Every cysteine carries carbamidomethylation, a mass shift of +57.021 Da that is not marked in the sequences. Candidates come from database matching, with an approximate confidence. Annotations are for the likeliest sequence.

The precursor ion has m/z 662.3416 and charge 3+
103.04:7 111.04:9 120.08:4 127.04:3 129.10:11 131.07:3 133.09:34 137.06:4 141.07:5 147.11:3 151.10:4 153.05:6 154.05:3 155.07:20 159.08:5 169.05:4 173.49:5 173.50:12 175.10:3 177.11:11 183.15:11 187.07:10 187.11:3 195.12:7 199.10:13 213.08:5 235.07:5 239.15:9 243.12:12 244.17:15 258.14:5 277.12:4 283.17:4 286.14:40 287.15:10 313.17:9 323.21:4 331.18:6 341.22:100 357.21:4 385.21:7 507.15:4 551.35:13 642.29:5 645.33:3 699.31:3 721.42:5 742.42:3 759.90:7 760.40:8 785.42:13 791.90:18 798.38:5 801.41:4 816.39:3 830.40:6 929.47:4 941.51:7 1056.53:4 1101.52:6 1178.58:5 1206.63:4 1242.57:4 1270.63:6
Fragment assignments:
| m/z | ion |
|---|---|
| 129.10 | y1-H2O |
| 147.11 | y1 |
| 159.08 | a2 |
| 187.07 | b2 |
| 187.11 | int VS |
| 235.07 | int SM[Oxidation] |
| 244.17 | y2 |
| 258.14 | a3 |
| 286.14 | b3 |
| 323.21 | y3-H2O |
| 331.18 | int W[Oxidation]K |
| 341.22 | y3 |
| 357.21 | a4 |
| 385.21 | b4 |
| 551.35 | y5 |
| 721.42 | y7-CH4SO |
| 785.42 | y7 |
| 791.90 | y14-H2O++ |
| 830.40 | b7 |
| 929.47 | b8 |
| 941.51 | y9 |
| 1056.53 | y10 |
| 1101.52 | b10 |
| 1206.63 | y12-CH4SO |
| 1270.63 | y12 |
First choice: ADVVW[Oxidation]KDVDGVSM[Oxidation]PIPPK
Reliability: leaning
Neutral mass: 1984.003 Da

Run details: Enzyme: trypsin. Instrument used: Orbitrap Fusion. Fragmentation used: HCD.